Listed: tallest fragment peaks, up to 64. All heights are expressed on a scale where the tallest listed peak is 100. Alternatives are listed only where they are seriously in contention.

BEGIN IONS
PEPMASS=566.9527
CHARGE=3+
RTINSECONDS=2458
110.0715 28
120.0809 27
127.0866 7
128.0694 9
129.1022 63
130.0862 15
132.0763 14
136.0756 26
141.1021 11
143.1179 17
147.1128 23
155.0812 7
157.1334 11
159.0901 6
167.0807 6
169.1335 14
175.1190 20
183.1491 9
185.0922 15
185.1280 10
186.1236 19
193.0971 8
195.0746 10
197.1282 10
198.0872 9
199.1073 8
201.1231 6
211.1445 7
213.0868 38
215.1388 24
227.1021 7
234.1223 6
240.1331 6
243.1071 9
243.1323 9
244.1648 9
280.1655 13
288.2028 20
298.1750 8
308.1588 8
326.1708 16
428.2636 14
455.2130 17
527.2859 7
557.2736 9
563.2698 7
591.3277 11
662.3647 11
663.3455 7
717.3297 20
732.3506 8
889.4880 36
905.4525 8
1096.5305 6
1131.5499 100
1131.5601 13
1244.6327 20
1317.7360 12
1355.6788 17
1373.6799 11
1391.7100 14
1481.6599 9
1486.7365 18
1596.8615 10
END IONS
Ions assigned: 147.11 -> y(1) | 905.45 -> y(7) | 1131.55 -> y(9) | 1244.63 -> y(10) | 1373.68 -> y(11) | 213.09 -> b(2) | 326.17 -> b(3) | 455.21 -> b(4) | 129.10 -> y(1)-18 | 130.09 -> y(1)-17 | 557.27 -> y(9)-18^2 | 1355.68 -> y(11)-18 | 195.07 -> b(2)-18 | 308.16 -> b(3)-18 | 128.07 -> a(1) | 185.09 -> a(2) | 298.18 -> a(3)
Assignment: [Delta:H(2)C(2)]-EGLELPEDEEEKKK
Probability correct: 0.40
Precursor neutral mass: 1697.836 Da

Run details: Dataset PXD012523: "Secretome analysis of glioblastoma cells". The sample material stems from Homo sapiens. Sample conditions: strain: LN308 glioblastoma cell line; material: conditioned medium (secretome); medium: serum-free DMEM; extract: ethanol-precipitated proteins, tryptic digest. Cleaved with trypsin. Measurements were performed with Q Exactive as the instrument.